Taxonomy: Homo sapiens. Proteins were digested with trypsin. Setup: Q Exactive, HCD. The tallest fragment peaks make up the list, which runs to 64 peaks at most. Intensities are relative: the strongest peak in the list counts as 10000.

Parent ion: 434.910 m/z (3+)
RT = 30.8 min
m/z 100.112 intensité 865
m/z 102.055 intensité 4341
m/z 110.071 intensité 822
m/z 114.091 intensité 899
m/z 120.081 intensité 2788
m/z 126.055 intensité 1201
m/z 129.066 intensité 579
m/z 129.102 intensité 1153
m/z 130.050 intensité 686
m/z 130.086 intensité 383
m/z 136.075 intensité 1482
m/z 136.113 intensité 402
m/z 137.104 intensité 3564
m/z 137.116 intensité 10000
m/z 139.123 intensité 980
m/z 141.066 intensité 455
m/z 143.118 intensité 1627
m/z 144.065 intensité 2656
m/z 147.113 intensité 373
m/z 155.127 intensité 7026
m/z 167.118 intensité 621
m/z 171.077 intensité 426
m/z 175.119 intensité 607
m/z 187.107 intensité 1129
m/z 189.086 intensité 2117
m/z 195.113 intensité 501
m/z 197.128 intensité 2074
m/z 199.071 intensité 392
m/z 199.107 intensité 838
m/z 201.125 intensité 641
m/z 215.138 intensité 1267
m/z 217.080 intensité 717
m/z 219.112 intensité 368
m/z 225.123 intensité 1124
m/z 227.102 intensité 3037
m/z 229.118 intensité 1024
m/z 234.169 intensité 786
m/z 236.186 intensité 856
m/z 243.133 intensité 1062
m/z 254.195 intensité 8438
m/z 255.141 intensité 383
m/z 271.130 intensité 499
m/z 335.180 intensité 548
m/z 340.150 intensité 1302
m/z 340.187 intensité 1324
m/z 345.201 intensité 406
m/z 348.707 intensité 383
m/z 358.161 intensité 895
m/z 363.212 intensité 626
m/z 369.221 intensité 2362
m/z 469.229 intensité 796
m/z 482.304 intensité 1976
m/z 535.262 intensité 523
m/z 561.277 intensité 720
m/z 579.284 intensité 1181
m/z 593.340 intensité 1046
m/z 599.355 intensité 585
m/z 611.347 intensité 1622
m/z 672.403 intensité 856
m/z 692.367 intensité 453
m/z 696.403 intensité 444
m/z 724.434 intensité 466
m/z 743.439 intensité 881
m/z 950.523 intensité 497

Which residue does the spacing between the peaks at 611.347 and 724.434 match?
For a gap of 113.087, the match is leucine or isoleucine (L/I), with residue mass 113.084.

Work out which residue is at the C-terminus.
Lysine, symbol K.

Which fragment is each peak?
y1-H2O at 137.116 | y2 at 254.195 | y1 at 155.127 | immonium E at 102.055 | y3 at 369.221 | a2 at 189.086 | y4 at 482.304 | y5 at 611.347 | int. PEL at 340.187 | int. EID-H2O at 340.150 | b5 at 579.284 | y5-H2O at 593.340 | int. EID at 358.161 | y2-H2O at 236.186 | int. PELE at 469.229 | b5-H2O at 561.277 | b2 at 217.080 | int. K(+8)PE at 363.212 | b3-H2O at 335.180 | y8 at 950.523 | y6 at 724.434 | b6 at 692.367 | int. K(+8)PE-H2O at 345.201 | b2-H2O at 199.071

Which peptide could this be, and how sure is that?
1. DTK(+8)PELEIDVK(+8), probability 99%

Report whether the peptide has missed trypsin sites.
Count: 0.

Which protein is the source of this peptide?
Nibrin (NBN, O60934), residues 569 to 579.

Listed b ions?
b2, b5 and b6.

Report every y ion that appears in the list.
y1, y2, y3, y4, y5, y6 and y8.